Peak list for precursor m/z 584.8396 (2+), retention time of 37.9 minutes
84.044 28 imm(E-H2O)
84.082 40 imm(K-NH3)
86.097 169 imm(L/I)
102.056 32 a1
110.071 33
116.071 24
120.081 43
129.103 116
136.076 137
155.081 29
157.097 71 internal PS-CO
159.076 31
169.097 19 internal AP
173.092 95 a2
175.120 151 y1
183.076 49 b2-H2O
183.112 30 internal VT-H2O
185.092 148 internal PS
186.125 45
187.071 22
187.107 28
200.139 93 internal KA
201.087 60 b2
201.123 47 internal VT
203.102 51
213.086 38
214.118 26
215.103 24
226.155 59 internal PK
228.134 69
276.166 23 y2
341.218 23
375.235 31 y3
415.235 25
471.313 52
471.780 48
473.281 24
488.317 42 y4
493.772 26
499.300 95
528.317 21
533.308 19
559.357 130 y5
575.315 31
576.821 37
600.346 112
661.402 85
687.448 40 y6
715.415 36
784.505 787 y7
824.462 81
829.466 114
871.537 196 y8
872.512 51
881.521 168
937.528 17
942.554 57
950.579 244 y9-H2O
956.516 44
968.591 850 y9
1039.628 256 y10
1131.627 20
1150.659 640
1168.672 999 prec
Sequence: EAPSPKAIVTR
How sure: very high
Other contenders: none in contention
Modifications: none | Error: +3.0 ppm | Intensity explained: 65% | Backbone bonds with an ion: 10 of 10 | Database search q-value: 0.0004 | Protein's organism: Homo sapiens | Stretches of unproven order: none

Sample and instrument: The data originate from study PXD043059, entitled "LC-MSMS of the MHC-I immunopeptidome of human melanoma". This one is from Homo sapiens. Sample conditions: extract: MHC class I immunoprecipitated peptides. Which protease was used? None; the peptides were measured undigested. Instrument | orbitrap.